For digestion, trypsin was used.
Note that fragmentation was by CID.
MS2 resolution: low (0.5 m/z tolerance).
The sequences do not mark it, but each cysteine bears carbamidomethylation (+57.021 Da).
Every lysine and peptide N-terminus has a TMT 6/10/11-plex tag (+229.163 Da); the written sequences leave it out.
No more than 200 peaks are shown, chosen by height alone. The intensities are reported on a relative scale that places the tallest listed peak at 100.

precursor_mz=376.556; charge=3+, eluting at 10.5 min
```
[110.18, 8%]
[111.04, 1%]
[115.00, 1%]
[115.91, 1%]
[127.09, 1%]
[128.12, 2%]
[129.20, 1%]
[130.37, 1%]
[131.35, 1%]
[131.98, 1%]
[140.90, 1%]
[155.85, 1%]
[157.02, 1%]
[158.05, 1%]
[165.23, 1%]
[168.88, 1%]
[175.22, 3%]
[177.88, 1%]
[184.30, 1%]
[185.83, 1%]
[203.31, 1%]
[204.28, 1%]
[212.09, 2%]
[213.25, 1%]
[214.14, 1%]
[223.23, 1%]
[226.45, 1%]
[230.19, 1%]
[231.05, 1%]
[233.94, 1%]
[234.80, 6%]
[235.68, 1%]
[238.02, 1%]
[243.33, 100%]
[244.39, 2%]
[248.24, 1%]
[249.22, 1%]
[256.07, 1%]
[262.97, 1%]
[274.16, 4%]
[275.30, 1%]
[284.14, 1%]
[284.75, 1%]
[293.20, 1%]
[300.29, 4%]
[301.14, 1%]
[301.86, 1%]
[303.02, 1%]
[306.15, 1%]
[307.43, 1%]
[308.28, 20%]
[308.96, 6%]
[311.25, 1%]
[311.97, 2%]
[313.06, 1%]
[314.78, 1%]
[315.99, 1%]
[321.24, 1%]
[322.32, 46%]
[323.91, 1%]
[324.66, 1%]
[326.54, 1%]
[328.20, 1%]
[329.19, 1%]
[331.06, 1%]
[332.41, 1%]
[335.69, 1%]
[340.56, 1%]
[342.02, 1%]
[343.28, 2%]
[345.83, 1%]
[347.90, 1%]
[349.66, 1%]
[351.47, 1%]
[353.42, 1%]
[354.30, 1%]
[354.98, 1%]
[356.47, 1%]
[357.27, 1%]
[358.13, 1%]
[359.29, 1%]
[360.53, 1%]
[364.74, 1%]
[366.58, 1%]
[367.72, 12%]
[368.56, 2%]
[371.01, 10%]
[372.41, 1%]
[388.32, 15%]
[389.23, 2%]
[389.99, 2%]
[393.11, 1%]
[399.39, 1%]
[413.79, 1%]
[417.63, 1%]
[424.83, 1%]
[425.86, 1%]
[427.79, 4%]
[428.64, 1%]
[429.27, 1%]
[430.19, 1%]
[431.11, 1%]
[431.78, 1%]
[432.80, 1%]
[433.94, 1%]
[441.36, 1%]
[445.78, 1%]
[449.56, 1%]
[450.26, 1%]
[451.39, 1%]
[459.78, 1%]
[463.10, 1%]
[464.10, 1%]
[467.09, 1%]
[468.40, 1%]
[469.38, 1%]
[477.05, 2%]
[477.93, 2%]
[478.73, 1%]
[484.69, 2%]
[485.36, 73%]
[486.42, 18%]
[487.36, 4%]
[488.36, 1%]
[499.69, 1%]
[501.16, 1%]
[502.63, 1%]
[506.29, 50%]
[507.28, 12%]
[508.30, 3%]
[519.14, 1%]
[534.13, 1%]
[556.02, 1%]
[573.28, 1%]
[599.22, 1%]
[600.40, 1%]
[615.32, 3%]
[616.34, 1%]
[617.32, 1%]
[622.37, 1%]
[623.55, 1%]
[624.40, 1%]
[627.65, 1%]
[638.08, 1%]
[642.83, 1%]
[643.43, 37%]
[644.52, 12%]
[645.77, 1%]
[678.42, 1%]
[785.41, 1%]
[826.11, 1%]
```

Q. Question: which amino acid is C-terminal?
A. Arginine, written R.

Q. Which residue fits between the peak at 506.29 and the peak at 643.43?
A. The residue mass of histidine (H) is 137.06, which matches the gap of 137.14.

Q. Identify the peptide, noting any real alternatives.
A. IYHPNVR (98%)

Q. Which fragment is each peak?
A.
175.22 y1
274.16 y2
388.32 y3
485.36 y4
243.33 y4(2+)
506.29 b2
643.43 b3
322.32 b3(2+)
371.01 b4(2+)
427.79 b5(2+)
110.18 Imm-H
389.23 y3+i
486.42 y4+i
507.28 b2+i
644.52 b3+i

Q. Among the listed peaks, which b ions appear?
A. b2, b3, b4 and b5.

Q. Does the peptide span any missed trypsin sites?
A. None present.

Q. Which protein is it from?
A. Ubiquitin/ISG15-conjugating enzyme E2 L6 (Ube2l6, Q9QZU9, Mus musculus), residues 74 to 80.

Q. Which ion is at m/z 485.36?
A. At m/z 485.36: y4, corresponding to the last 4 residues (PNVR), charge 1+.